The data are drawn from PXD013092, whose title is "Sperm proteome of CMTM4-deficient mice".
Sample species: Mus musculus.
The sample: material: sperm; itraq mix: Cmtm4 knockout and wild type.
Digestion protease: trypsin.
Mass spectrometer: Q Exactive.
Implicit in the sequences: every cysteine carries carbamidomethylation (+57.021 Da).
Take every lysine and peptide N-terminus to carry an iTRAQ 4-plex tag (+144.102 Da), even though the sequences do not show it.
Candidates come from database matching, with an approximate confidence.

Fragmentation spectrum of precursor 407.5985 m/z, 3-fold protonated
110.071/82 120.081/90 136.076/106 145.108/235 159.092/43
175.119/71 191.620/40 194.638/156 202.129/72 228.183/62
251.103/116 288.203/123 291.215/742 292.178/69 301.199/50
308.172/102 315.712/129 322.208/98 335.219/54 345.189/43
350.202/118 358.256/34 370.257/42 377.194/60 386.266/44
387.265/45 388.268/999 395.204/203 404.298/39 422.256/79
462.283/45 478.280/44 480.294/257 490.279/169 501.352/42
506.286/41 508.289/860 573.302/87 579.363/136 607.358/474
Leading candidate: YSLVIIPK (prob. 0.99)
Mods: only the fixed ones | Molecular formula: C54[13C]6H101N11[15N]2O13 | Cleavages seen: 7 of 7 | Taxon: Mus musculus | Residues the ladder does not order: none
Fragment annotation: 136.076 imm. Y | 145.108 intact tag | 194.638 y2^2 | 291.215 y1 | 308.172 b1 | 370.257 y2-H2O | 377.194 b2-H2O | 388.268 y2 | 395.204 b2 | 480.294 a3 | 490.279 b3-H2O | 501.352 y3 | 508.289 b3 | 579.363 a4 | 607.358 b4